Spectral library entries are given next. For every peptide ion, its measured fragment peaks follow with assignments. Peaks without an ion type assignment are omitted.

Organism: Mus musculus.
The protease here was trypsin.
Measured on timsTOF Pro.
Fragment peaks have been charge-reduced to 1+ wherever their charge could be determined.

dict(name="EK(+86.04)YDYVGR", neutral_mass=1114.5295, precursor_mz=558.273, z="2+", mz=[772.364, 609.299, 1115.538, 494.273, 326.169, 767.323, 331.211, 604.268, 344.180, 232.143, 541.232, 986.504, 493.747, 489.244, 279.098, 386.690], RelativeIntensity=[999, 372, 342, 233, 171, 143, 76, 66, 59, 41, 31, 22, 13, 12, 11, 10], annotation=["y6", "y5", "prec", "y4", "b2-H2O", "b5-H2O", "y3", "b4-H2O", "b2", "y2", "int YDYV", "y7", "y7^2+", "b3-H2O", "int YD", "y6^2+"])
Estimated probability: 90%

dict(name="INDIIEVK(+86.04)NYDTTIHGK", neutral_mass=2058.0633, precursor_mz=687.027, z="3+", mz=[2059.070, 1831.945, 1603.827, 1945.979, 1716.916, 1490.757, 343.161, 456.241, 1262.639, 569.328, 934.462, 771.395, 506.287, 1586.803], RelativeIntensity=[999, 206, 162, 131, 67, 52, 38, 34, 22, 19, 19, 16, 16, 11], annotation=["prec", "y15", "y13", "y16", "y14", "y12", "b3", "b4", "y10", "b5", "y8", "y7", "b8^2+", "y13-NH3"])
Estimated probability: 90%